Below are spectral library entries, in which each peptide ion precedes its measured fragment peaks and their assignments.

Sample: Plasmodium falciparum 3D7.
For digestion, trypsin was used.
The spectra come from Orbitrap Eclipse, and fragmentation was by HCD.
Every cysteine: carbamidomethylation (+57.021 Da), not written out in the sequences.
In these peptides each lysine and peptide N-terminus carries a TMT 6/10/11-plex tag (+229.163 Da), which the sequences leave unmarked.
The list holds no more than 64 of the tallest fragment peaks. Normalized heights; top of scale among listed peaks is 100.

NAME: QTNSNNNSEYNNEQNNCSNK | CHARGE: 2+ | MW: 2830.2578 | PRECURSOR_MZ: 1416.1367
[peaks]
- x = 136.076; y = 3; label = imm(Y)
- x = 173.150; y = 5
- x = 175.156; y = 3
- x = 176.160; y = 4
- x = 181.577; y = 2
- x = 181.584; y = 2
- x = 186.153; y = 6
- x = 188.160; y = 10
- x = 212.066; y = 3
- x = 229.093; y = 4; label = int NN
- x = 229.167; y = 2
- x = 230.170; y = 100; label = intact tag
- x = 247.197; y = 6
- x = 248.181; y = 2
- x = 313.244; y = 3
- x = 323.099; y = 2
- x = 330.234; y = 21; label = a1
- x = 330.270; y = 2
- x = 358.229; y = 33; label = b1
- x = 376.276; y = 15; label = y1
- x = 415.250; y = 3
- x = 431.281; y = 5; label = a2
- x = 441.265; y = 2; label = b2-H2O
- x = 451.157; y = 2
- x = 459.276; y = 12; label = b2
- x = 473.292; y = 2; label = y2-NH3
- x = 490.318; y = 9; label = y2
- x = 529.295; y = 2
- x = 545.324; y = 5; label = a3
- x = 555.308; y = 2; label = b3-H2O
- x = 573.319; y = 13; label = b3
- x = 577.350; y = 10; label = y3
- x = 632.356; y = 7; label = a4
- x = 660.351; y = 6; label = b4
- x = 677.377; y = 2
- x = 729.372; y = 2
- x = 737.380; y = 7; label = y4
- x = 746.397; y = 3; label = a5
- x = 756.383; y = 2; label = b5-H2O
- x = 757.372; y = 2; label = b5-NH3
- x = 774.393; y = 7; label = b5
- x = 834.397; y = 2; label = y5-NH3
- x = 844.415; y = 2
- x = 851.423; y = 5; label = y5
- x = 860.438; y = 2; label = a6
- x = 871.412; y = 2; label = b6-NH3
- x = 888.436; y = 7; label = b6
- x = 948.441; y = 2; label = y6-NH3
- x = 957.458; y = 2
- x = 965.464; y = 4; label = y6
- x = 974.484; y = 2; label = a7
- x = 985.454; y = 2; label = b7-NH3
- x = 1002.478; y = 5; label = b7
- x = 1044.486; y = 2
- x = 1061.514; y = 2; label = a8
- x = 1076.497; y = 3; label = y7-NH3
- x = 1089.509; y = 3; label = b8
- x = 1094.524; y = 2
- x = 1173.533; y = 2
- x = 1190.556; y = 2; label = a9
- x = 1201.526; y = 2; label = b9-NH3
- x = 1218.553; y = 2; label = b9
- x = 1219.556; y = 3; label = b9 isotope
- x = 1318.717; y = 3
Assignment confidence: 0.99

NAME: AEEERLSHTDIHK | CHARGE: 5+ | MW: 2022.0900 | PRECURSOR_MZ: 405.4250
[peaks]
- x = 110.071; y = 100; label = imm(H)
- x = 111.055; y = 3
- x = 112.087; y = 3; label = imm(R-NH3)
- x = 115.087; y = 4
- x = 156.077; y = 7
- x = 166.061; y = 4
- x = 179.093; y = 3
- x = 181.578; y = 3
- x = 188.160; y = 3
- x = 197.103; y = 3; label = int SH-CO
- x = 201.123; y = 3; label = int LS
- x = 217.082; y = 5; label = int TD
- x = 225.098; y = 4; label = int SH
- x = 230.170; y = 57; label = intact tag
- x = 248.166; y = 2
- x = 248.181; y = 11
- x = 251.114; y = 3
- x = 251.150; y = 4; label = int IH
- x = 257.171; y = 41; label = y2^2+
- x = 269.124; y = 4
- x = 273.212; y = 11; label = a1
- x = 286.151; y = 3; label = int ER
- x = 298.169; y = 4
- x = 301.207; y = 20; label = b1
- x = 313.713; y = 5; label = y3^2+
- x = 331.254; y = 3
- x = 354.141; y = 3; label = int HTD
- x = 359.249; y = 2; label = y1-NH3
- x = 375.206; y = 3
- x = 375.273; y = 2
- x = 376.276; y = 74; label = y1
- x = 379.207; y = 3
- x = 385.210; y = 8
- x = 386.260; y = 3
- x = 402.255; y = 7; label = a2
- x = 408.724; y = 5
- x = 411.199; y = 3
- x = 412.889; y = 4
- x = 413.716; y = 2; label = b5-H2O^2+
- x = 422.221; y = 3
- x = 422.722; y = 22; label = b5^2+
- x = 430.250; y = 18; label = b2
- x = 436.568; y = 6
- x = 458.272; y = 2
- x = 460.563; y = 6
- x = 465.266; y = 4
- x = 466.567; y = 3; label = b10^3+
- x = 479.264; y = 2; label = b6^2+
- x = 486.267; y = 2; label = int ERLS
- x = 500.784; y = 3
- x = 508.782; y = 19
- x = 513.334; y = 21; label = y2
- x = 513.774; y = 7; label = b7-H2O^2+
- x = 522.780; y = 14; label = b7^2+
- x = 531.297; y = 7; label = a3
- x = 559.292; y = 15; label = b3
- x = 577.312; y = 6
- x = 591.309; y = 4; label = b8^2+
- x = 626.418; y = 3; label = y3
- x = 688.334; y = 6; label = b4
- x = 690.340; y = 2; label = b10-H2O^2+
- x = 699.345; y = 6; label = b10^2+
- x = 705.360; y = 7
- x = 827.408; y = 3; label = b5-NH3
Assignment confidence: 0.99